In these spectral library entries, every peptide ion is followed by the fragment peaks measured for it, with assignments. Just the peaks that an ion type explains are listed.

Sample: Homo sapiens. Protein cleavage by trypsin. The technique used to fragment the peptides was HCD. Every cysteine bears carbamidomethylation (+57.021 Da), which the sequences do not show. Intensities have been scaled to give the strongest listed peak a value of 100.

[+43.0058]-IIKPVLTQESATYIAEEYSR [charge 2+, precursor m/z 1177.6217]
169.133,16 (int. PV-CO)
175.119,5 (y1)
197.128,18 (int. PV)
262.152,6 (y2)
310.210,16 (int. PVL)
398.275,62 (b3)
425.211,6 (y3)
554.255,7 (y4)
594.405,5 (b5)
683.293,6 (y5)
754.337,23 (y6)
867.424,6 (y7)
978.978,31 (y17 2+)
1030.484,19 (y8)
1131.532,9 (y9)
1202.561,21 (y10)
1289.595,25 (y11)
1418.644,29 (y12)
1546.697,22 (y13)
1647.744,44 (y14)
1760.816,22 (y15)
1956.969,100 (y17)
Confidence: very high, 98%

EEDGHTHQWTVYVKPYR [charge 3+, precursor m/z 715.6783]
159.092,24 (imm. W)
175.119,14 (y1)
231.098,9 (a2)
241.081,8 (b2-H2O)
413.234,20 (y6 2+)
418.207,10 (y3-NH3)
435.234,61 (y3)
458.681,14 (b8-H2O 2+)
462.771,11 (y7 2+)
467.687,11 (b8 2+)
540.203,7 (a5)
550.189,7 (b5-H2O)
551.723,9 (b9-H2O 2+)
552.218,9 (b9-NH3 2+)
560.726,13 (b9 2+)
563.330,59 (y4)
568.199,8 (b5)
591.307,7 (y14 3+)
591.641,11 (y14 3+ 13C)
602.243,44 (b10-H2O 2+)
611.249,21 (b10 2+)
629.649,8 (y15 3+)
651.237,9 (b6-H2O)
651.777,21 (b11-H2O 2+)
660.779,12 (b11 2+)
662.400,58 (y5)
709.672,40 (precursor-H2O 3+)
710.006,66 (precursor-NH3 3+)
738.893,8 (y11 2+)
739.393,9 (y11 2+ 13C)
788.293,15 (b7-H2O)
789.420,9 (y12 2+)
789.915,12 (y12 2+ 13C)
806.305,13 (b7)
825.461,100 (y6)
924.529,49 (y7)
934.366,16 (b8)
943.969,9 (y15 2+)
1025.578,35 (y8)
1211.658,18 (y9)
1339.718,8 (y10)
Confidence: very high, 99%

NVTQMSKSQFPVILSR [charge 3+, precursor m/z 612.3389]
120.082,30 (imm. F)
169.135,9 (int. PV-CO)
175.120,8 (y1)
186.125,100 (a2)
197.131,8 (int. PV)
201.125,14 (int. VT)
212.105,13 (int. TQ-H2O)
214.120,31 (b2)
216.136,8 (int. SK)
230.115,30 (int. TQ)
262.153,8 (y2)
315.169,6 (b3)
342.726,21 (y6 2+)
361.156,8 (int. TQM)
375.237,18 (y3)
488.323,31 (y4)
587.392,16 (y5)
587.850,9 (y10 2+)
631.371,9 (y11 2+)
684.446,98 (y6)
696.894,16 (y12 2+)
751.917,6 (y13-H2O 2+)
752.411,11 (y13-NH3 2+)
811.447,47 (y14 2+)
831.519,26 (y7)
959.572,12 (y8)
1046.608,34 (y9)
1261.730,10 (y11)
1392.774,6 (y12)
1393.780,6 (y12 13C)
Confidence: very high, 99%